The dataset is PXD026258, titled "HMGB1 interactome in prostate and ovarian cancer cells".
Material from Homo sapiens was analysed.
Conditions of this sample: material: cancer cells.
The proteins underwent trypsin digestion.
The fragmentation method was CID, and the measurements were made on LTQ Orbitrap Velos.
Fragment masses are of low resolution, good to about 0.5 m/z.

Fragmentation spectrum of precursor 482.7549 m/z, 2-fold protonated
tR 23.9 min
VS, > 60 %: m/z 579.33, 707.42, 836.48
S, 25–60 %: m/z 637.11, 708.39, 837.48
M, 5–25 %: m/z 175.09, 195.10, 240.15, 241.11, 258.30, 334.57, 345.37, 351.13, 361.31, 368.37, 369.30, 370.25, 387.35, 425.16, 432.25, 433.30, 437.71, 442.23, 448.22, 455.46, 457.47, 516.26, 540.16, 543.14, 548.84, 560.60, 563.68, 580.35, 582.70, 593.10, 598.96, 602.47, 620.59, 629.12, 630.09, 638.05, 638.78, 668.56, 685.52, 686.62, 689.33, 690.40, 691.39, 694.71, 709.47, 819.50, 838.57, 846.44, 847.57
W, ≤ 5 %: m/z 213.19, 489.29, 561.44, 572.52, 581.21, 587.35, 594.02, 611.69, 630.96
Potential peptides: {"KEQFAWR": "99%"}
Modified residues: none
Chemical formula: C45H65N13O11
Mass error: +2.7 ppm
Matched intensity: 57%
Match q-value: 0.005
Precursor neutral mass: 963.495 Da
Termini: one end was not made by the enzyme
Residues the ladder does not order: none
Ion assignments: 836.48 y6 | 707.42 y5 | 579.33 y4 | 837.48 y6 M+1 | 708.39 y5 M+1 | 432.25 y3 | 580.35 y4 M+1 | 361.31 y2 | 369.30 b3-NH3 | 240.15 b2-H2O | 175.09 y1 | 690.40 y5-NH3 | 368.37 b3-H2O | 433.30 y3 M+1 | 819.50 y6-NH3 | 691.39 y5-NH3 M+1 | 516.26 b4-NH3 | 587.35 b5-NH3